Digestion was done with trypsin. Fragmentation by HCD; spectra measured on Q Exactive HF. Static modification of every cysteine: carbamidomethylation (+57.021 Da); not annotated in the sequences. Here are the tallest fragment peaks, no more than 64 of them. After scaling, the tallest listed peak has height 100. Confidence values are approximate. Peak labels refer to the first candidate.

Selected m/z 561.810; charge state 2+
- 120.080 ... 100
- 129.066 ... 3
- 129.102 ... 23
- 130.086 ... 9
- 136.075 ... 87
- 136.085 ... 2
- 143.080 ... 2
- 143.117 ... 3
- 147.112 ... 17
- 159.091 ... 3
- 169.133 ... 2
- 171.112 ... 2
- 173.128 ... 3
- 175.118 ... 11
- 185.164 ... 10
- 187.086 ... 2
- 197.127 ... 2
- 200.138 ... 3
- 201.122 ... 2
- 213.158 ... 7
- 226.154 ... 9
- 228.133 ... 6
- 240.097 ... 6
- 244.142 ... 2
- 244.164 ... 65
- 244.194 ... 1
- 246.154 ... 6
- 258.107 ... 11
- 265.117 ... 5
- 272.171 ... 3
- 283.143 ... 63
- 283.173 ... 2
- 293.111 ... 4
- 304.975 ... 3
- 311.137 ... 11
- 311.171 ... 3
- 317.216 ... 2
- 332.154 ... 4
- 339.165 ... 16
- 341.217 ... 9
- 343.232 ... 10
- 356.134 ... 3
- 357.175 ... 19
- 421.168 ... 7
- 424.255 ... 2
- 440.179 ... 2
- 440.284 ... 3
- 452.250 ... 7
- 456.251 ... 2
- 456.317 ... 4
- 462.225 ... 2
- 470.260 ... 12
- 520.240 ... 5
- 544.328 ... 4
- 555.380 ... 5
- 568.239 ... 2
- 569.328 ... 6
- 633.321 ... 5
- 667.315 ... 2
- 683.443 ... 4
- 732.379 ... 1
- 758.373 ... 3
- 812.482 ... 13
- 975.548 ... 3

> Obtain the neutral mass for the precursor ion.
1121.605 Da, the result of (m/z minus 1.00728) times 2.

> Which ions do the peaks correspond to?
147.112 is y1; 244.164 is y2; 343.232 is y3; 456.317 is y4; 555.380 is y5; 683.443 is y6; 812.482 is y7; 975.548 is y8; 311.137 is b2; 440.179 is b3; 568.239 is b4; 129.102 is y1-H2O; 130.086 is y1-NH3; 226.154 is y2-H2O; 283.143 is a2; 169.133 is internal VP-CO; 185.164 is internal VL-CO; 197.127 is internal VP; 200.138 is internal QV-CO; 213.158 is internal VL; 228.133 is internal QV; 240.097 is internal EQ-H2O; 258.107 is internal EQ; 265.117 is internal YE-CO; 293.111 is internal YE; 339.165 is internal EQV-H2O; 341.217 is internal QVL; 357.175 is internal EQV; 421.168 is internal YEQ; 440.284 is internal QVLV; 470.260 is internal EQVL; 520.240 is internal YEQV; 120.080 is immonium F; 136.075 is immonium Y

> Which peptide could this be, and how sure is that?
FYEQVLVPK (confident, 99%)

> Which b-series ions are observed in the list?
b2, b3 and b4.

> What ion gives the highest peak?
Ion immonium F is the peak at m/z 120.080: the immonium ion of phenylalanine.